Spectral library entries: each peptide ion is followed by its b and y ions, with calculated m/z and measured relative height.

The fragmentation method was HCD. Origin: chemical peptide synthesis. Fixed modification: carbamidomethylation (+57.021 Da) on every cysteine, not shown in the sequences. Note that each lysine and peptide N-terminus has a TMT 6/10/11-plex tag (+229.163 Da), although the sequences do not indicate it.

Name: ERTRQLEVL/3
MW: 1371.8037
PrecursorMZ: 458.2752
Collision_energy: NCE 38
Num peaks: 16
132.102 39 y1
231.170 11 y2
258.161 11 b2^2
359.213 6 b1
379.232 2 y6^2
386.735 15 b4^2
429.756 5 y7^2
450.764 11 b5^2
473.297 2 y4
507.306 14 b6^2
507.806 12 y8^2
571.828 100 b7^2
601.356 3 y5
621.362 6 b8^2
757.457 2 y6
858.504 3 y7

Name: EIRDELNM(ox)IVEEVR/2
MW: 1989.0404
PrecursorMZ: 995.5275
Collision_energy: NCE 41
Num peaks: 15
175.119 100 y1
274.187 97 y2
359.213 39 b1
403.230 28 y3
472.297 13 b2
532.273 7 y4
550.301 25 b7^2
623.819 9 b8^2
628.398 14 b3
631.341 13 y5
743.425 26 b4
744.425 26 y6
872.468 14 b5
985.552 6 b6
1099.594 14 b7

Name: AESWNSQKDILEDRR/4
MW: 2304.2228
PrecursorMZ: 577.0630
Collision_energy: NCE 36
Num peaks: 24
166.114 100 y2^2
175.119 68 y1
223.627 47 y3^2
301.207 11 b1
331.220 26 y2
344.690 16 y5^2
401.233 95 y6^2
430.250 37 b2
446.247 11 y3
496.949 11 y10^3
517.282 63 b3
575.290 5 y4
626.001 11 y13^3
637.375 11 y8^2
688.374 21 y5
695.380 11 b8^2
703.361 26 b4
711.044 16 b14^3
752.893 79 b9^2
801.458 5 y6
809.435 16 b10^2
817.404 16 b5
930.499 5 b12^2
988.012 26 b13^2